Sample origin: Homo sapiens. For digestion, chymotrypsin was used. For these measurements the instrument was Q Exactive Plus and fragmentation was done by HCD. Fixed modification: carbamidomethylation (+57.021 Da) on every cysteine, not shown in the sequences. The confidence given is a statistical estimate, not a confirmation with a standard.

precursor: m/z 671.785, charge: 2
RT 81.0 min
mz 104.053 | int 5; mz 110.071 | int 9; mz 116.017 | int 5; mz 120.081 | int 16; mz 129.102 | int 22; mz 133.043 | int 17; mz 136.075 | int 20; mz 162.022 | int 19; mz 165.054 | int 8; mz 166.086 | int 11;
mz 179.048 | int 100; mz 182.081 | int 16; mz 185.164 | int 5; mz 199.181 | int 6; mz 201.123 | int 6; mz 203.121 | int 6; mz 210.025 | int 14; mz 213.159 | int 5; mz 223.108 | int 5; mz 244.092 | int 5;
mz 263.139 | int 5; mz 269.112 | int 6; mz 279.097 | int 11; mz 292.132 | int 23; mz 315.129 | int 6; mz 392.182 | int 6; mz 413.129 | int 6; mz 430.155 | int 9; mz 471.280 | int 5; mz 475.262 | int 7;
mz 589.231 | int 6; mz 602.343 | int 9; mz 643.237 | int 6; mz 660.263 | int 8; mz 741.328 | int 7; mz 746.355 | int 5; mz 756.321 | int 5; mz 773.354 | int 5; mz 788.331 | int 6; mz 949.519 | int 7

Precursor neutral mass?
M = (m/z − 1.00728) × 2 = 1341.555 Da.

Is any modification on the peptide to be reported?
No modifications to list.

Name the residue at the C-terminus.
It is cysteine (C).

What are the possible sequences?
MVDNEAIYDIC (near certain, 99%)

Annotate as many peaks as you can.
imm(M) (104.053) | imm(C(cam)) (133.043) | imm(Y) (136.075) | y1 (179.048) | a2 (203.121) | internal NE (244.092) | internal YD (279.097) | y2 (292.132) | internal NEA (315.129) | internal IYD (392.182) | internal DNEA (430.155) | b5 (589.231) | b6-NH3 (643.237) | b6 (660.263) | b7-NH3 (756.321) | b7 (773.354)

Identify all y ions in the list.
y1 and y2.